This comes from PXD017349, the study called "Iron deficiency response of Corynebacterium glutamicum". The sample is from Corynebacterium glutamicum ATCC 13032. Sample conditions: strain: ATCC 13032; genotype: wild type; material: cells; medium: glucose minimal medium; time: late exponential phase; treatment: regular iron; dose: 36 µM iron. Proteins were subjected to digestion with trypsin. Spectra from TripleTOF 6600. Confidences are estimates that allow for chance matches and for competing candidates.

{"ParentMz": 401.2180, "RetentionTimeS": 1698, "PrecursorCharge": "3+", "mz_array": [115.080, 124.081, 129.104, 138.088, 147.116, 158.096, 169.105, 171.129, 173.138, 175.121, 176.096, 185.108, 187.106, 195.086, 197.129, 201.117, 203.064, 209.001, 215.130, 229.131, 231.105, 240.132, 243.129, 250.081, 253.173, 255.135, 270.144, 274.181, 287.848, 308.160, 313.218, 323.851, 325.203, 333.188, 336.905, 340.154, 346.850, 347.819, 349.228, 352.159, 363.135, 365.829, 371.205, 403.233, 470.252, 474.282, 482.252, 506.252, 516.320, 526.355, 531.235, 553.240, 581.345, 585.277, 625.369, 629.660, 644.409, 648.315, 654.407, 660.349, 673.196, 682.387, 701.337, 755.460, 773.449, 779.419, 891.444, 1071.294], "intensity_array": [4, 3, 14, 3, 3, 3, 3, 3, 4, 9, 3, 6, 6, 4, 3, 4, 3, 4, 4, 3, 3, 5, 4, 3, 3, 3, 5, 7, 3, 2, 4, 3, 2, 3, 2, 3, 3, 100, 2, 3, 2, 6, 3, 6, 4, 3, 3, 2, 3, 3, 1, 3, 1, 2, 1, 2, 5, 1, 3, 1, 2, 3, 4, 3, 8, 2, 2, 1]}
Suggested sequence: VDDVEKIEVR
Estimated confidence: 90%
Modified residues: none | Molecular formula: C51H88N14O19 | Calculated monoisotopic mass: 1200.6350 Da | Error: -2.4 ppm | Share of listed intensity explained: 13% | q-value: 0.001 | From protein: Putative glucose-6-phosphate 1-epimerase (Cgl2328, Q8NN78) | Residues: 157-166 | Organism: Corynebacterium glutamicum | Order taken from the database: V1-V4, E8-V9
Fragment ions: y1-17 = 158.096; y1 = 175.121; a2 = 187.106; y3 = 403.233; y4 = 516.320; y5 = 644.409; y6-18 = 755.460; y6 = 773.449